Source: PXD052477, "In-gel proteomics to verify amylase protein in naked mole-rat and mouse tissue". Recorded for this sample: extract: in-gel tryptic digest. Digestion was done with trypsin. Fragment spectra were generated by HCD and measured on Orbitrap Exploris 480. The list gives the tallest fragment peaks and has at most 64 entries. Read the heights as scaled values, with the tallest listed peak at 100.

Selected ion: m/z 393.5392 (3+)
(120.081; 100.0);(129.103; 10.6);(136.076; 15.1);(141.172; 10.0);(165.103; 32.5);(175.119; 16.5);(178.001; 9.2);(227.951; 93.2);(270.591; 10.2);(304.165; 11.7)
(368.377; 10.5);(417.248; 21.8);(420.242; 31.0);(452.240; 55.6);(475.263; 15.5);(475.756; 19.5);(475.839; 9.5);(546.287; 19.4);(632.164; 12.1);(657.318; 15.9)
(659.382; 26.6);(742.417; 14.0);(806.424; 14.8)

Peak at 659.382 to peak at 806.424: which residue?
gap=147.042; residue=methionine (M) with oxidation; residue mass=147.035

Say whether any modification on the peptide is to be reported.
Yes; oxidation on M4.

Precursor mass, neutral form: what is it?
Multiplying (m/z − 1.00728) by 3 gives a neutral mass of 1177.596 Da.

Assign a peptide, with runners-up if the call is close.
FQPM(ox)NKIER [0.99]

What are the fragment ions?
120.081 -> immonium F; 175.119 -> y(1); 304.165 -> y(2); 417.248 -> y(3); 420.242 -> y(7)-CH4SO++; 452.240 -> y(7)++; 659.382 -> y(5); 806.424 -> y(6)